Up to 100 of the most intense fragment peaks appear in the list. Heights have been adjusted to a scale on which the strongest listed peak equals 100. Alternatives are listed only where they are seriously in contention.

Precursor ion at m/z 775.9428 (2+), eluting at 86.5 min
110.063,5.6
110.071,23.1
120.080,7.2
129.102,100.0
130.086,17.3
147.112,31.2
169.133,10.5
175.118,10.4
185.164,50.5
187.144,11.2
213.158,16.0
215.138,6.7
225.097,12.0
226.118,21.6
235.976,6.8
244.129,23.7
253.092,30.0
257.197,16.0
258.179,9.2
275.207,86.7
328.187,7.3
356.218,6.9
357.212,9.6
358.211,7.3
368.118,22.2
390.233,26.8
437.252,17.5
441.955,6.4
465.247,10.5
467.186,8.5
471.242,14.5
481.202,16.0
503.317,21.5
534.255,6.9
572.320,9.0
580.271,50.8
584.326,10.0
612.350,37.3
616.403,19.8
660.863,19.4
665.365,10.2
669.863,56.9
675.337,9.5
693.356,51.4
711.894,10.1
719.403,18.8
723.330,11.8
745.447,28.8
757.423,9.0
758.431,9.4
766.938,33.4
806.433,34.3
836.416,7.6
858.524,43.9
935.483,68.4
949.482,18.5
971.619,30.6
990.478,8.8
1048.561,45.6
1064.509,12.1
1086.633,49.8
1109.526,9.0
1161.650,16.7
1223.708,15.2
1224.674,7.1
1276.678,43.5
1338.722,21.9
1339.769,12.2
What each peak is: immonium H (110.071), y1-H2O (129.102), y1-NH3 (130.086), y1 (147.112), a2 (185.164), b2 (213.158), int(DH-CO) (225.097), int(DK) (244.129), int(DH) (253.092), y2-H2O (257.197), y2-NH3 (258.179), y2 (275.207), b3 (328.187), int(IIE) (356.218), int(LDK) (357.212), int(DHD) (368.118), y3 (390.233), a4 (437.252), b4 (465.247), int(VDHD) (467.186), int(DIIE) (471.242), int(DHDI) (481.202), y4 (503.317), b10-H2O^2 (572.320), b5 (580.271), y10^2 (612.350), y5 (616.403), y11-H2O^2 (660.863), y11^2 (669.863), b6-H2O (675.337), b6 (693.356), y12^2 (719.403), y6 (745.447), precursor-H2O^2 (766.938), b7 (806.433), y7 (858.524), b8 (935.483), y8 (971.619), b9 (1048.561), y9 (1086.633), b10 (1161.650), y10 (1223.708), b11 (1276.678), y11 (1338.722)
Proposed sequence: LVDHDIIEILDKK, 0.99
Theoretical neutral mass: 1549.8716 Da
Precursor mass error: -0.3 ppm
Matched intensity: 84%
Cleavages seen: 12 of 12
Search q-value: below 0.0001
Protein: ATP-dependent 6-phosphofructokinase (pfkA, A0ABM5LZW5)
Location: 291-303
Species: Bacillus atrophaeus
Residues the ladder does not order: none

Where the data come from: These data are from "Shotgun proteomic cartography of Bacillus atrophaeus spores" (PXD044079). The sample was sourced from Bacillus atrophaeus ATCC 9372. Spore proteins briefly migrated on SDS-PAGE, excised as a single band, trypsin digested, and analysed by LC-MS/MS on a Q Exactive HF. The sample: strain: ATCC 9372; material: spores; extract: SDS-PAGE single band, trypsin digest. The proteins were cleaved with trypsin. Acquisition instrument: Q Exactive HF.